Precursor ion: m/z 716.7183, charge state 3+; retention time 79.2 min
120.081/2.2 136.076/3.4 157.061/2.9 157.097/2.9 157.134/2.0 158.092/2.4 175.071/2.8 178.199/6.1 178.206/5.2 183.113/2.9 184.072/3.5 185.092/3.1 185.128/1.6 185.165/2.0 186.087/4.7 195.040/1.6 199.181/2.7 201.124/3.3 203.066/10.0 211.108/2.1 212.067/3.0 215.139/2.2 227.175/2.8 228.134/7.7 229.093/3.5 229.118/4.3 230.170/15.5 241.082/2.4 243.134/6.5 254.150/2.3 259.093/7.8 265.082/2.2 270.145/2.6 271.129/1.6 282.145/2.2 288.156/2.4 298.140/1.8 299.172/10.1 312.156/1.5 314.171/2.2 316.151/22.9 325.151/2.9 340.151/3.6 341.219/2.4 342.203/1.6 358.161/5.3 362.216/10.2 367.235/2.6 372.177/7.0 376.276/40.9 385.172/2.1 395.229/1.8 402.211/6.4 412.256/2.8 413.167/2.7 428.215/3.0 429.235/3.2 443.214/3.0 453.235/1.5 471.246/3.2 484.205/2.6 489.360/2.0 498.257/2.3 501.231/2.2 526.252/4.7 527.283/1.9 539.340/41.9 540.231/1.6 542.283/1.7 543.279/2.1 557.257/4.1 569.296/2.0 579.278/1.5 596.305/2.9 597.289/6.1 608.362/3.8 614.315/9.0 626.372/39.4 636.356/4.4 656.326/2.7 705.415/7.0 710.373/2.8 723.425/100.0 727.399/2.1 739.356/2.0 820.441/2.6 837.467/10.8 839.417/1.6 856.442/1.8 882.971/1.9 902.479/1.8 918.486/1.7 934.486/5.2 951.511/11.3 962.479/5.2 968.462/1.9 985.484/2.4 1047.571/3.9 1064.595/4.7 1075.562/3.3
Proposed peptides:
#1 SDLLNALEEVINNPSYK[TMT6plex], 0.99
Chemical formula: C92[13C]4H155N22[15N]O32
Organism: Mus musculus
Neutral mass: 2147.133 Da
Interpreted peaks: 136.076 is imm(Y); 157.097 is internal-PS-28; 157.134 is internal-AL-28; 158.092 is internal-NA-28; 175.071 is a2; 185.092 is internal-PS; 185.128 is internal-AL; 186.087 is internal-NA; 199.181 is internal-LL-28; 201.124 is internal-DL-28; 203.066 is b2; 215.139 is internal-LE-28; 227.175 is internal-LL; 228.134 is internal-LN; 229.093 is internal-NN; 229.118 is internal-DL; 230.170 is intact tag; 241.082 is internal-EE-18; 243.134 is internal-LE; 259.093 is internal-EE; 288.156 is a3; 298.140 is b3-18; 299.172 is internal-LNA; 314.171 is internal-ALE; 316.151 is b3; 340.151 is internal-EEV-18; 341.219 is internal-LLN; 342.203 is internal-DLL; 358.161 is internal-EEV; 362.216 is y4^2+; 372.177 is internal-LEE; 376.276 is y1; 412.256 is internal-LLNA; 428.215 is internal-NALE; 429.235 is b4; 443.214 is internal-ALEE; 471.246 is internal-LEEV; 526.252 is b5-17; 539.340 is y2; 543.279 is b5; 596.305 is b6-18; 597.289 is b6-17; 608.362 is y3-18; 614.315 is b6; 626.372 is y3; 705.415 is y4-18; 710.373 is b7-17; 723.425 is y4; 727.399 is b7; 820.441 is y5-17; 837.467 is y5; 839.417 is b8-17; 856.442 is b8; 934.486 is y6-17; 951.511 is y6; 968.462 is b9-17; 985.484 is b9; 1047.571 is y7-17; 1064.595 is y7

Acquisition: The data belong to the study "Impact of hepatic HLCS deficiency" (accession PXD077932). Sample species: Mus musculus. Sample details: run type: fraction series; material: liver; genotype: Hlcs floxed; time: 24 h fasted; tmt mix: eGFP-injected control and iCre-injected Hlcs liver knockout; fraction: 5. Peptides were generated by digestion with trypsin. For these measurements the instrument was Orbitrap Fusion Lumos and fragmentation was done by HCD.